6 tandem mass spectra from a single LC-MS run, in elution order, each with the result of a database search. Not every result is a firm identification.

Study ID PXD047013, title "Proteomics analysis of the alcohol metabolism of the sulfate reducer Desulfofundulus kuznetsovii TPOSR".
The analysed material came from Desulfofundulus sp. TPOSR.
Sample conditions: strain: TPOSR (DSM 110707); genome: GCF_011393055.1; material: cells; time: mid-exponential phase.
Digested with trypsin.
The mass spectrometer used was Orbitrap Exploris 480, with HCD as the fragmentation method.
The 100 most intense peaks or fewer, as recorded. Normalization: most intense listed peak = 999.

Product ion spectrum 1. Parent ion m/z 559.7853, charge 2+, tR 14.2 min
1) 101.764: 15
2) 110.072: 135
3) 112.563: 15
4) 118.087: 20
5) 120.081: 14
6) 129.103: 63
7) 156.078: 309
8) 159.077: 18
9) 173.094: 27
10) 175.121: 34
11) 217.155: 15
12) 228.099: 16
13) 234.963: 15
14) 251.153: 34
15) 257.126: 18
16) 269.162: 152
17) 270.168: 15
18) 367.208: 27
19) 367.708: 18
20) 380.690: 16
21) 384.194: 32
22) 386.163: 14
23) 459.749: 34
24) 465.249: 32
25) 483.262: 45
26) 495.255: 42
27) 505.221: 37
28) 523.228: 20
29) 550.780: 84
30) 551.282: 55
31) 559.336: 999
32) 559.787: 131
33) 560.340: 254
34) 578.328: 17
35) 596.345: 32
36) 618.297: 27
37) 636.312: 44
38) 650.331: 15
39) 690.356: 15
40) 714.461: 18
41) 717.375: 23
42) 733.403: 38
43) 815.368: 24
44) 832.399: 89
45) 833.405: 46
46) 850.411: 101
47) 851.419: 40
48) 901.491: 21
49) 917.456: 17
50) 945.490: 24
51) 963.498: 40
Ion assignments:
mz,ion
156.078,y1 +H
269.162,y2 +I
384.194,y3 +D
483.262,y4 +V
596.345,y5 +L
733.403,y6 +H
367.208,y6^2+
459.749,y8^2+ +GQ
495.255,y9^2+ +A
386.163,b4
523.228,b5 +H
636.312,b6 +L
850.411,b8 +VD
963.498,b9 +I
251.153,y2-H2O
465.249,y4-H2O
578.328,y5-H2O
505.221,b5-H2O
618.297,b6-H2O
717.375,b7-H2O
832.399,b8-H2O
945.490,b9-H2O
173.094,a2
550.780,precursor-H2O^2+
559.787,precursor^2+
257.126,int. AGQ
110.072,imm. H
270.168,y2 isotope
367.708,y6^2+ isotope
551.282,precursor-H2O^2+ isotope
833.405,b8-H2O isotope
851.419,b8 isotope
Peptide: EAGQHLVDIH, 0.99
Elemental formula: C48H75N15O16 | Cleavage: one end was not made by the enzyme | Order not fixed by the main ion series: G3-Q4

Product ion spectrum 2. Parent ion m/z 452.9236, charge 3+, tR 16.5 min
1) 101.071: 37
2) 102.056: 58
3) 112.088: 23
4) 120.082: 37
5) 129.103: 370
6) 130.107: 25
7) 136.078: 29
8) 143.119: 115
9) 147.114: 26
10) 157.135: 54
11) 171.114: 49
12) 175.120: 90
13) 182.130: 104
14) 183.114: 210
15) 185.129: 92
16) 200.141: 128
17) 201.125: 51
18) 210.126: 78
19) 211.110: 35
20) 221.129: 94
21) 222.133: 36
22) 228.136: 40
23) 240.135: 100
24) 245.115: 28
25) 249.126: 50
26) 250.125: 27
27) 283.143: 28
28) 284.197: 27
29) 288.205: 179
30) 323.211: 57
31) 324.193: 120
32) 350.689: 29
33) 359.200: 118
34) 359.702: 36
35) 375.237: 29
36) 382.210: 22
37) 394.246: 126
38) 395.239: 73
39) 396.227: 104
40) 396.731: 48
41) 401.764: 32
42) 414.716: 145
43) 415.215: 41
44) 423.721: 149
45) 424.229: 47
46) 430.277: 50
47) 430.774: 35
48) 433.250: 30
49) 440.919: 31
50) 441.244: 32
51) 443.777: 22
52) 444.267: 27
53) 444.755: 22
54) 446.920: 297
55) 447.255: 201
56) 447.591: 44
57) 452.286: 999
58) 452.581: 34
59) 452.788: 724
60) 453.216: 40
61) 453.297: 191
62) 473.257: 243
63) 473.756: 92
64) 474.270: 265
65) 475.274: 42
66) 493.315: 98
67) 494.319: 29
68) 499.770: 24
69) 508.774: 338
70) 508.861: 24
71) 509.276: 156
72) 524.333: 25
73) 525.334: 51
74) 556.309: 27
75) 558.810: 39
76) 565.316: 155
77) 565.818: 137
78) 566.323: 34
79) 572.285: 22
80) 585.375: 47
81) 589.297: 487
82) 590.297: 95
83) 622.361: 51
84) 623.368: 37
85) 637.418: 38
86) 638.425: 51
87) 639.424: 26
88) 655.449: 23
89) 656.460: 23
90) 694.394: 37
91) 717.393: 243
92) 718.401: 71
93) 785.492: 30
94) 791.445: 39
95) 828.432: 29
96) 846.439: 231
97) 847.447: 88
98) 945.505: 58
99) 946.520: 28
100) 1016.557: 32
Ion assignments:
mz,ion
175.120,y1 +R
288.205,y2 +L
474.270,y4 +GE
589.297,y5 +D
717.393,y6 +K
359.200,y6^2+
846.439,y7 +E
423.721,y7^2+
945.505,y8 +V
473.257,y8^2+
508.774,y9^2+ +A
565.316,y10^2+ +L
228.136,b2 +QV
350.689,y6-NH3^2+
828.432,y7-H2O
414.716,y7-H2O^2+
499.770,y9-H2O^2+
556.309,y10-H2O^2+
210.126,b2-H2O
211.110,b2-NH3
323.211,b3-H2O
324.193,b3-NH3
394.246,b4-H2O
493.315,b5-H2O
622.361,b6-H2O
433.250,b8-H2O^2+
101.071,a1
200.141,a2
446.920,precursor-H2O^3+
143.119,int. AV-CO
157.135,int. LA-CO
171.114,int. AV
185.129,int. LA
284.197,int. VLA
102.056,imm. E
112.088,imm. R-NH3
359.702,y6^2+ isotope
415.215,y7-H2O^2+ isotope
447.255,precursor-H2O^3+ isotope
447.591,precursor-H2O^3+ 2nd isotope
473.756,y8^2+ isotope
475.274,y4 isotope
494.319,b5-H2O isotope
509.276,y9^2+ isotope
565.818,y10^2+ isotope
566.323,y10^2+ 2nd isotope
590.297,y5 isotope
623.368,b6-H2O isotope
718.401,y6 isotope
847.447,y7 isotope
Peptide: QVLAVEKDGELR, 0.99
Elemental formula: C58H101N17O20 | Cleavage: one end was not made by the enzyme | Order not fixed by the main ion series: Q1-V2, G9-E10

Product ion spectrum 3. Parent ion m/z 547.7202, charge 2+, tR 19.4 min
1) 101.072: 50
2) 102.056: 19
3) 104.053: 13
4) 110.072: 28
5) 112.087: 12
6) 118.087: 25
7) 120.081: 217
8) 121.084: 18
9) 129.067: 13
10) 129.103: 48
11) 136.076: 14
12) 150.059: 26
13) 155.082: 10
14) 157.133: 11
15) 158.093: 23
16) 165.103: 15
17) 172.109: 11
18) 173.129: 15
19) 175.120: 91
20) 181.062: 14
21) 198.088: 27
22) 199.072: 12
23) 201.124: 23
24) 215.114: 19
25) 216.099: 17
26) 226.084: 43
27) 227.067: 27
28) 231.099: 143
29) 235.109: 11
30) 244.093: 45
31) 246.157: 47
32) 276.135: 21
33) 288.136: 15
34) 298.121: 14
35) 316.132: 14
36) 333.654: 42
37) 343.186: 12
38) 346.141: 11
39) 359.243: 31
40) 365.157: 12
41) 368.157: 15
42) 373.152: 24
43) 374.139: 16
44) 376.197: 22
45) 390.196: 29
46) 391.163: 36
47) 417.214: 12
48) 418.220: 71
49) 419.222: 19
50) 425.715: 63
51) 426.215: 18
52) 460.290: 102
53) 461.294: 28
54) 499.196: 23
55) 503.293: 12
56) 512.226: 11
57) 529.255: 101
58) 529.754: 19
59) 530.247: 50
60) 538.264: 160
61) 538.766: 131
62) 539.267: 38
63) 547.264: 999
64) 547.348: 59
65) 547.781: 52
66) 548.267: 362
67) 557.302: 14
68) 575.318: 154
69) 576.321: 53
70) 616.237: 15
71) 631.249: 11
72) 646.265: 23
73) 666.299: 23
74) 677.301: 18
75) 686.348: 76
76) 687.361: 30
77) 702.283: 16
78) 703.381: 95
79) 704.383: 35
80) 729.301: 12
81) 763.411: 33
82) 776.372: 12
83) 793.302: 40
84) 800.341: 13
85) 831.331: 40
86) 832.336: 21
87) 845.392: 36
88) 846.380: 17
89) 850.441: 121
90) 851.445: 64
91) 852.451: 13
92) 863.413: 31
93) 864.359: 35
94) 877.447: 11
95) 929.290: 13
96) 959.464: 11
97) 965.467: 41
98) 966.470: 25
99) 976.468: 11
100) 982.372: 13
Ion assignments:
mz,ion
231.099,b2 +TE
368.157,b3 +H
499.196,b4 +M
646.265,b5 +F
793.302,b6 +M(ox)
800.341,y7-CH4SO
729.301,b6-CH4SO
102.056,imm. E
104.053,imm. M
110.072,imm. H
120.081,imm. F
121.084,imm. F isotope
Peptide: TEHMFM(ox)APD, 0.45 or something else, 0.55

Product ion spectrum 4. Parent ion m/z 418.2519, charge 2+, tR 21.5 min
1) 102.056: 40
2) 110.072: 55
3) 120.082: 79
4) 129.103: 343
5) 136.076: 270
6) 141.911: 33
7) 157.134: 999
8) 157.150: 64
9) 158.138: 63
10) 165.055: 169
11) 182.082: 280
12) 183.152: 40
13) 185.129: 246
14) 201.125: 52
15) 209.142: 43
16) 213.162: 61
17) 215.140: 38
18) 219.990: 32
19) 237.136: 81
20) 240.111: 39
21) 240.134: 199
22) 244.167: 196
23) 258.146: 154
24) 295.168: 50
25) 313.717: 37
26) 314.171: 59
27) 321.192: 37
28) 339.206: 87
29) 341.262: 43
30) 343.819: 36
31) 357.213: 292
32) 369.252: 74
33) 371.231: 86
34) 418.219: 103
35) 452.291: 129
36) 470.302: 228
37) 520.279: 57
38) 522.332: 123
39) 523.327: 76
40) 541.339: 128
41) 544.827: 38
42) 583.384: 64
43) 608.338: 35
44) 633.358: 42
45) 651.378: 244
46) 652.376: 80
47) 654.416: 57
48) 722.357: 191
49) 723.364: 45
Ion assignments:
mz,ion
182.082,y1 +Y
295.168,y2 +L
522.332,y4 +KV
651.378,y5 +E
185.129,b2 +AL
314.171,b3 +E
541.339,b5 +KV
654.416,b6 +L
633.358,y5-H2O
523.327,b5-H2O
157.134,a2
213.162,int. VL
240.134,int. EK-H2O
258.146,int. EK
339.206,int. EKV-H2O
357.213,int. EKV
371.231,int. LEK
470.302,int. LEKV
102.056,imm. E
136.076,imm. Y
158.138,a2 isotope
652.376,y5 isotope
Peptide: ALEKVLY, 0.85 or something else, 0.15
Elemental formula: C40H66N8O11 | Cleavage: one end was not made by the enzyme | Order not fixed by the main ion series: A1-L2, K4-V5

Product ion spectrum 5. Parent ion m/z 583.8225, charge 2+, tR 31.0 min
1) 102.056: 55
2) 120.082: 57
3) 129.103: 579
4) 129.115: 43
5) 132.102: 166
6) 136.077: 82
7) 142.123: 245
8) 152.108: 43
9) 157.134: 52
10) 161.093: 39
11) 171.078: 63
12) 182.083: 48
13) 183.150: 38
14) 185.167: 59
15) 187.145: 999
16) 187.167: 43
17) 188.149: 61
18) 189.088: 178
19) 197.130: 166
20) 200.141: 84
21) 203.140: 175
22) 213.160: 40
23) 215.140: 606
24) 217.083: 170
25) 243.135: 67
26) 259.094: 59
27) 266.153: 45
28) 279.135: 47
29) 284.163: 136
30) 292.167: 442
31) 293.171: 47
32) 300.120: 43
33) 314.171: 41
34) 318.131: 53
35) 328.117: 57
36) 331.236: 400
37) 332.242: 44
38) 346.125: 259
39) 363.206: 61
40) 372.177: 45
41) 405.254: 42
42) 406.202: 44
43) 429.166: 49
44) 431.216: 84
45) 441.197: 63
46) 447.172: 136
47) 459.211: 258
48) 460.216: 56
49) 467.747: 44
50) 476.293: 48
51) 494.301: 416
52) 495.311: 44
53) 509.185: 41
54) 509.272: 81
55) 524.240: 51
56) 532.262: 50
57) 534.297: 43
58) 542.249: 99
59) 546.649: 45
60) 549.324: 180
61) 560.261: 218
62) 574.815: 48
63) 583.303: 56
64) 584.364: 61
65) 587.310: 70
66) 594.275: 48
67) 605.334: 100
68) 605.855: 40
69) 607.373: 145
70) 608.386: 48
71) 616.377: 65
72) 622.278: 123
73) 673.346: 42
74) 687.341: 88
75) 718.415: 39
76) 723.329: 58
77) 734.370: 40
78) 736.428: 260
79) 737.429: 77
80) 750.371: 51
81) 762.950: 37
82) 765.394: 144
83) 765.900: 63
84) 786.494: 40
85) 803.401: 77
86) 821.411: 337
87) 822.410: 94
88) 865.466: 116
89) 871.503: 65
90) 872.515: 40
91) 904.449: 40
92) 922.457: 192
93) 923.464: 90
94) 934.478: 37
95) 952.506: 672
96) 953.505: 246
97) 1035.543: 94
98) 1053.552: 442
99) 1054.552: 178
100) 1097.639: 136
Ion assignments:
mz,ion
494.301,y4
736.428,y6 +EL
865.466,y7 +E
952.506,y8 +S
215.140,b2 +TL
431.216,b4 +SE
560.261,b5 +E
673.346,b6 +L
129.103,y1-H2O
405.254,y3-H2O
476.293,y4-H2O
718.415,y6-H2O
467.747,y8-H2O^2+
197.130,b2-H2O
284.163,b3-H2O
542.249,b5-H2O
187.145,a2
532.262,a5
574.815,precursor-H2O^2+
314.171,int. ELA
328.117,int. SEE-H2O
346.125,int. SEE
372.177,int. EEL
459.211,int. LSEE
102.056,imm. E
136.077,imm. Y
188.149,a2 isotope
460.216,int. LSEE isotope
737.429,y6 isotope
953.505,y8 isotope
Peptide: TLSEELAYLK, 0.95
Elemental formula: C53H87N11O18 | Cleavage: one end was not made by the enzyme | Order not fixed by the main ion series: T1-L2, A7-K10

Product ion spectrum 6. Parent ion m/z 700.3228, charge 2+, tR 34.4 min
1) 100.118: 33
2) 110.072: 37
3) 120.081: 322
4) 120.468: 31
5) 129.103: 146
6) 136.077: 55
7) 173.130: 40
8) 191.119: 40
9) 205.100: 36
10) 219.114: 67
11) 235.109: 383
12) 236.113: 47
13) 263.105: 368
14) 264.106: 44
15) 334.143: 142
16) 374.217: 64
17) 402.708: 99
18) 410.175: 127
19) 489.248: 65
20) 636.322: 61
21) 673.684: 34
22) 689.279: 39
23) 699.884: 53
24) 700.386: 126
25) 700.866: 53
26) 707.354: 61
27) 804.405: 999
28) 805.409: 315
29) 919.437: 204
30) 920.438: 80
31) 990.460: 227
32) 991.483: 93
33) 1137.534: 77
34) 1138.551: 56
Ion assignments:
mz,ion
374.217,y3 +QAR
489.248,y4 +D
636.322,y5 +F
707.354,y6 +A
804.405,y7 +P
402.708,y7^2+
919.437,y8 +D
990.460,y9 +A
1137.534,y10 +F
263.105,b2 +DF
410.175,b3 +F
235.109,a2
191.119,int. FA-CO
219.114,int. FA
334.143,int. FAD
120.081,imm. F
236.113,a2 isotope
264.106,b2 isotope
805.409,y7 isotope
920.438,y8 isotope
Peptide: DFFADPAFDQAR, 0.99
Elemental formula: C64H86N16O20 | Cleavage: one end was not made by the enzyme | Order not fixed by the main ion series: D1-F2, Q10-R12